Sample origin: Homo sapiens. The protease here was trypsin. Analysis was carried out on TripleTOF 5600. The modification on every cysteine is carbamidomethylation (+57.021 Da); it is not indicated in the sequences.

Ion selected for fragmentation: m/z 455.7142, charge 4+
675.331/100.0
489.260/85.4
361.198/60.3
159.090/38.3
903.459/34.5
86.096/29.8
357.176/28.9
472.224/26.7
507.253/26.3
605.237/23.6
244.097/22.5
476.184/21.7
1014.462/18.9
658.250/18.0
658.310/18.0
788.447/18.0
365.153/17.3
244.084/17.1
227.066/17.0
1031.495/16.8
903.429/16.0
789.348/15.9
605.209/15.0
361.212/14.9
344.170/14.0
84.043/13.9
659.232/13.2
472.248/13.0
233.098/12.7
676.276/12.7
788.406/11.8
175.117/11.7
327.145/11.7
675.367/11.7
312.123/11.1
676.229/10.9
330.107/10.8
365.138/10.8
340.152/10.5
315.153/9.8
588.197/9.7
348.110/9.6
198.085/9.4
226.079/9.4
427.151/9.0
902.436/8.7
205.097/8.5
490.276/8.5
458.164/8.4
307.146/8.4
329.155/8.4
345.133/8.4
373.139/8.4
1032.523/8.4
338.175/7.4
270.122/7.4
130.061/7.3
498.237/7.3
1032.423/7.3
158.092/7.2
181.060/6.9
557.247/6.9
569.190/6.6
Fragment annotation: Imm-L/I (86.096), y1-NH3 (158.092), Imm-W (159.090), y1 (175.117), a2 (205.097), b2 (233.098), b3-H2O (330.107), y4++ (338.175), y2-NH3 (344.170), IQD internal (357.176), y2 (361.198), DQE internal (373.139), b4-H2O (458.164), y3-NH3 (472.224), b4 (476.184), y3 (489.260), y7-H2O++ (507.253), b5-NH3 (588.197), b6-H2O (658.250), y4-NH3 (658.310), b6-NH3 (659.232), y4 (675.331), y5 (788.406), b7 (789.348), y6 (903.459), y7-NH3 (1014.462), y7 (1031.495), b9 (1032.423)
Top candidate: MTDQEAIQDLWQWR
Estimated probability: 0.99
PTMs: none; Molecular formula: C80H118N22O25S; Calculated monoisotopic mass: 1818.8359 Da; Precursor mass error: -4.5 ppm; Matched intensity: 62%; Bond coverage: 9 of 13; Species: Homo sapiens; Measured neutral mass: 1818.828 Da; Stretches of unproven order: M1-T2, D3-Q4, E5-I7